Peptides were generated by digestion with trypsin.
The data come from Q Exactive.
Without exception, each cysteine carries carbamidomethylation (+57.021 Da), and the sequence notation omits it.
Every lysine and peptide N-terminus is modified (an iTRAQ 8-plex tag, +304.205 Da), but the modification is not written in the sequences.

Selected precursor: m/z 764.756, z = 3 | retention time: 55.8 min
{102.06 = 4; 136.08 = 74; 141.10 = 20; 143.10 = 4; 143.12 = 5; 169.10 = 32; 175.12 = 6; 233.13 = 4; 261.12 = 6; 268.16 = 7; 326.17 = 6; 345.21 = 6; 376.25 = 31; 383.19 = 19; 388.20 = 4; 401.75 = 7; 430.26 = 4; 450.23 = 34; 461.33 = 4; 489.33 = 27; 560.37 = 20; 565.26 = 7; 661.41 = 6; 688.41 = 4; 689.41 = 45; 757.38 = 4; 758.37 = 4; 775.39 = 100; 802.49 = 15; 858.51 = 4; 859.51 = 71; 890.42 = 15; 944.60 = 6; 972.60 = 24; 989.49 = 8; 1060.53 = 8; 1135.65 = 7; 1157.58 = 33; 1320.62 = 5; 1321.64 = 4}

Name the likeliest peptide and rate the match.
- AIAELGIYPAVDPLDSTSR, probability 90%

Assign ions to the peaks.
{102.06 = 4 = imm E; 136.08 = 74 = imm Y; 141.10 = 20 = internal PA-CO; 143.10 = 4 = none; 143.12 = 5 = none; 169.10 = 32 = internal PA; 175.12 = 6 = y1; 233.13 = 4 = internal YP-CO; 261.12 = 6 = internal YP; 268.16 = 7 = internal PAV; 326.17 = 6 = internal DPL; 345.21 = 6 = none; 376.25 = 31 = b1; 383.19 = 19 = internal PAVD; 388.20 = 4 = y7++; 401.75 = 7 = none; 430.26 = 4 = none; 450.23 = 34 = y4; 461.33 = 4 = a2; 489.33 = 27 = b2; 560.37 = 20 = b3; 565.26 = 7 = y5; 661.41 = 6 = a4; 688.41 = 4 = none; 689.41 = 45 = b4; 757.38 = 4 = y7-H2O; 758.37 = 4 = y7-NH3; 775.39 = 100 = y7; 802.49 = 15 = b5; 858.51 = 4 = none; 859.51 = 71 = b6; 890.42 = 15 = y8; 944.60 = 6 = a7; 972.60 = 24 = b7; 989.49 = 8 = y9; 1060.53 = 8 = y10; 1135.65 = 7 = b8; 1157.58 = 33 = y11; 1320.62 = 5 = y12; 1321.64 = 4 = none}

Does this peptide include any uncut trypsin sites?
Missed sites: 0.

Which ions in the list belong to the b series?
b1, b2, b3, b4, b5, b6, b7 and b8.

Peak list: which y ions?
y1, y4, y5, y7, y8, y9, y10, y11 and y12.

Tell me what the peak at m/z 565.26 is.
mz=565.26; ion=y5; description=the last 5 residues (DSTSR), charge 1+